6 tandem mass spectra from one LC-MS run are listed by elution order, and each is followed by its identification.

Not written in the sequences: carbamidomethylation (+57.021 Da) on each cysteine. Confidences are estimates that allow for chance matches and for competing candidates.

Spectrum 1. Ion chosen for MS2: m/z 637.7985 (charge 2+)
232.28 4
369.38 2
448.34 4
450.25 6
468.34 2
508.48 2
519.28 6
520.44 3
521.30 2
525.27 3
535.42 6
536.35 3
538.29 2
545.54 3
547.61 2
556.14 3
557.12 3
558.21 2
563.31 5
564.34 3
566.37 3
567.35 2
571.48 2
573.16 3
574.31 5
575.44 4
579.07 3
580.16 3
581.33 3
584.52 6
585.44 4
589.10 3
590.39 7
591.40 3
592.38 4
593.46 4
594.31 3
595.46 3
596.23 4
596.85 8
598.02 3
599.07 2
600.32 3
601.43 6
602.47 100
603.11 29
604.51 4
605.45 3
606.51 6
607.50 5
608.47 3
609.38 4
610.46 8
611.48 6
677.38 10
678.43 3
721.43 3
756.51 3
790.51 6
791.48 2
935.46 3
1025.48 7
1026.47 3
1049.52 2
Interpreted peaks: 232.28 [y(2)]; 448.34 [y(4)]; 519.28 [y(5)]; 581.33 [b(6)-NH3]; 590.39 [y(6)]; 591.40 [y(6) M+1]; 677.38 [y(7)]; 678.43 [y(7) M+1]; 756.51 [b(8)]; 790.51 [y(8)]; 791.48 [y(8) M+1]; 1025.48 [b(11)-H2O]; 1049.52 [y(11)]
Top candidate: QPDGSLSAATDGR [high, 90%]
Formula: C50H83N17O22

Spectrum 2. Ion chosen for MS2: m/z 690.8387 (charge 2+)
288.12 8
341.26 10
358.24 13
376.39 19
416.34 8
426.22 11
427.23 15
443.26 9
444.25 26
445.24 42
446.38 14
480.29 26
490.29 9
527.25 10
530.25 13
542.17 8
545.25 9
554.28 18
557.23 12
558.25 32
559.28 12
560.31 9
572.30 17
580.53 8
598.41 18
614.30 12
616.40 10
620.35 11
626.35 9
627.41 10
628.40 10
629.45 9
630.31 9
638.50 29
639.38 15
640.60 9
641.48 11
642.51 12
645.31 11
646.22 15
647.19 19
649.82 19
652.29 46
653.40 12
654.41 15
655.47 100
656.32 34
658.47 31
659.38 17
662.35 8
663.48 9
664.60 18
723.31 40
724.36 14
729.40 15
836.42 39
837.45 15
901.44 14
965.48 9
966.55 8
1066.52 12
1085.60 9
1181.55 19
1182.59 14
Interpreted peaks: 416.34 [b(4)]; 480.29 [y(4)]; 527.25 [b(5)-H2O]; 545.25 [b(5)]; 652.29 [y(6)]; 653.40 [y(6) M+1]; 655.47 [y(12)^2+]; 658.47 [b(6)]; 659.38 [b(6) M+1]; 723.31 [y(7)]; 724.36 [y(7) M+1]; 729.40 [b(7)]; 836.42 [y(8)]; 837.45 [y(8) M+1]; 901.44 [b(9)]; 965.48 [y(9)]; 1066.52 [y(10)]; 1181.55 [y(11)]; 1182.59 [y(11) M+1]
Top candidate: AKDTELAGDAFSR [very high, 99%]
Formula: C58H93N17O22

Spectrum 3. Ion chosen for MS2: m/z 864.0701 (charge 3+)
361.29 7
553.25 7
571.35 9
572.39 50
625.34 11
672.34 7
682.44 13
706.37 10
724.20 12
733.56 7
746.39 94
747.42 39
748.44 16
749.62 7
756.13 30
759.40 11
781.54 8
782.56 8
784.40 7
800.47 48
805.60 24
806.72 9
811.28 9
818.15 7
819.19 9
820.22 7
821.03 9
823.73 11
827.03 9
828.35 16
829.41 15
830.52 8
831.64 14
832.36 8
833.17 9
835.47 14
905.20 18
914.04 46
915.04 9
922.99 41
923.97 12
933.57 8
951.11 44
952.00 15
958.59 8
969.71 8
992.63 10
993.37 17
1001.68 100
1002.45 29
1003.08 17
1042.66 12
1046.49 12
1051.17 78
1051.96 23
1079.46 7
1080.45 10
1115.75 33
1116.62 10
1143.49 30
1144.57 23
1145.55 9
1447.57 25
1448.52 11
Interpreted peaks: 361.29 [b(4)]; 572.39 [y(12)^2+]; 672.34 [b(7)-H2O]; 724.20 [b(13)^2+]; 746.39 [y(7)]; 747.42 [y(7) M+1]; 756.13 [y(15)^2+]; 805.60 [y(16)^2+]; 821.03 [b(16)-H2O^2+]; 828.35 [y(8)-NH3]; 914.04 [b(18)-H2O^2+]; 922.99 [b(18)^2+]; 951.11 [y(18)^2+]; 992.63 [y(19)-H2O^2+]; 1001.68 [y(19)^2+]; 1046.49 [y(11)]; 1051.17 [y(20)^2+]; 1080.45 [b(10) or b(21)^2+]; 1115.75 [y(21)^2+]; 1143.49 [y(12)]; 1144.57 [y(12) M+1]; 1447.57 [b(13)]; 1448.52 [b(13) M+1]
Top candidate: GDSTEVTYQVHTEPGGSVPAM[Oxidation]VANK [high, 90%]
Formula: C109H172N30O41S

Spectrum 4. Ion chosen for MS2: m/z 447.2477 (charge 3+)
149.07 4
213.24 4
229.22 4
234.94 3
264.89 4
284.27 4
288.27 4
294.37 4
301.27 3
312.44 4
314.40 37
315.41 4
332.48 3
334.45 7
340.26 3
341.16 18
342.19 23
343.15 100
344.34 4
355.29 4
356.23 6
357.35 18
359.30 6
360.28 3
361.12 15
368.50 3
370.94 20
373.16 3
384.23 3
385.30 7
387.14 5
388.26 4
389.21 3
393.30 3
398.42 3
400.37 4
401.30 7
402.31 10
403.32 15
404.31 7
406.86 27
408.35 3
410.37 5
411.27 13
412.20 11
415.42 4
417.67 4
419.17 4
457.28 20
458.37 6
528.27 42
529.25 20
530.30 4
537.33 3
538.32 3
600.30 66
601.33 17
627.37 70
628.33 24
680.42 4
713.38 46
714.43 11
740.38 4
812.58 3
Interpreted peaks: 314.40 [y(5)^2+]; 357.35 [b(7)^2+]; 370.94 [y(6)^2+]; 406.86 [b(8)^2+]; 457.28 [y(3)]; 458.37 [y(3) M+1]; 528.27 [y(4)]; 600.30 [b(6)]; 601.33 [b(6) M+1]; 627.37 [y(5)]; 628.33 [y(5) M+1]; 713.38 [b(7)]; 714.43 [b(7) M+1]; 740.38 [y(6)]; 812.58 [b(8)]
Top candidate: KAVDDAIVAYFK [high, 90%]
Formula: C63H98N14O18

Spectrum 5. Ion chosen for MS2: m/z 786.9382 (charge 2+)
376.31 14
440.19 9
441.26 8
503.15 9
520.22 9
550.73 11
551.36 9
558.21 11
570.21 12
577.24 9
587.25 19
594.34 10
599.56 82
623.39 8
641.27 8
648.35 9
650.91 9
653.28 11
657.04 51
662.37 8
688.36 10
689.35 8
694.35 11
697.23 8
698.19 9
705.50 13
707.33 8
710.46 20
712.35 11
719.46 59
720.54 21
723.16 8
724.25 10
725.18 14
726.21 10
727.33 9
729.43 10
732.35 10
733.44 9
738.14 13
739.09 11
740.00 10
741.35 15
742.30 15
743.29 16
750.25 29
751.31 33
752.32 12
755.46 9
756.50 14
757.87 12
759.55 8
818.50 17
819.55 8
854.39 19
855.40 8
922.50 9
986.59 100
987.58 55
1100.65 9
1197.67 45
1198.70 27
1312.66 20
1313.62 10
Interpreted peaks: 376.31 [b(3)]; 570.21 [b(5)-NH3]; 587.25 [b(5)]; 599.56 [y(12)^2+]; 657.04 [y(13)^2+]; 662.37 [y(6)]; 719.46 [y(7)]; 720.54 [y(7) M+1]; 755.46 [b(7)]; 818.50 [y(8)]; 819.55 [y(8) M+1]; 854.39 [b(8)]; 855.40 [b(8) M+1]; 986.59 [y(10)]; 987.58 [y(10) M+1]; 1100.65 [y(11)]; 1197.67 [y(12)]; 1198.70 [y(12) M+1]; 1312.66 [y(13)]; 1313.62 [y(13) M+1]
Top candidate: LFDPNPAVGFLALAK [very high, 99%]
Formula: C76H117N17O19

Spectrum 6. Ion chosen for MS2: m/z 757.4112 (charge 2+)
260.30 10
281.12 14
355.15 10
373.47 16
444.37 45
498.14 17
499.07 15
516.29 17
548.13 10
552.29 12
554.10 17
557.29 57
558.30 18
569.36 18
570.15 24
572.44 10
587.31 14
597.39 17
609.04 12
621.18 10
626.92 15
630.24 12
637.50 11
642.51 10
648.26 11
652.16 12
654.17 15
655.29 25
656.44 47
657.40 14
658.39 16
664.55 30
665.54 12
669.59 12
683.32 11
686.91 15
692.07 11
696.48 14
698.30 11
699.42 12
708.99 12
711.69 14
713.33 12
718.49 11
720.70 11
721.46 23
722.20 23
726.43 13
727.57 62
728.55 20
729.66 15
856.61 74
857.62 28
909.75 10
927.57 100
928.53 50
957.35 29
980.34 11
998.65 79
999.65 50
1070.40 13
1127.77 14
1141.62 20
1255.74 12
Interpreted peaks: 260.30 [y(2)]; 373.47 [y(3)]; 444.37 [y(4)]; 516.29 [b(5)]; 557.29 [y(5)]; 558.30 [y(5) M+1]; 569.36 [b(6)-H2O]; 587.31 [b(6)]; 656.44 [y(6)]; 657.40 [y(6) M+1]; 658.39 [b(7)]; 664.55 [y(13)^2+]; 727.57 [y(7)]; 728.55 [y(7) M+1]; 856.61 [y(8)]; 857.62 [y(8) M+1]; 927.57 [y(9)]; 928.53 [y(9) M+1]; 957.35 [b(10)]; 998.65 [y(10)]; 999.65 [y(10) M+1]; 1141.62 [b(12)]
Top candidate: DASNQAAEAVLALLK [very high, 99%]
Formula: C65H112N18O23

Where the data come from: The sample material stems from Pseudomonas putida KT2440. Pull-down eluates or isolated PHA granules run briefly on SDS-PAGE, two gel slices trypsin-digested; nanoLC on Acclaim PepMap C18 (110 min gradient), LTQ-Orbitrap Velos positive mode, top-15 CID. Recorded for this sample: strain: KT2440; material: PHA granules; medium: M63 nitrogen-limited minimal medium with 15 mM sodium octanoate; time: 24 hours; extract: sucrose gradient granule isolation. Proteolysis: trypsin. Acquisition: CID on LTQ Orbitrap Velos. The fragment scans are low resolution (about ±0.5 m/z).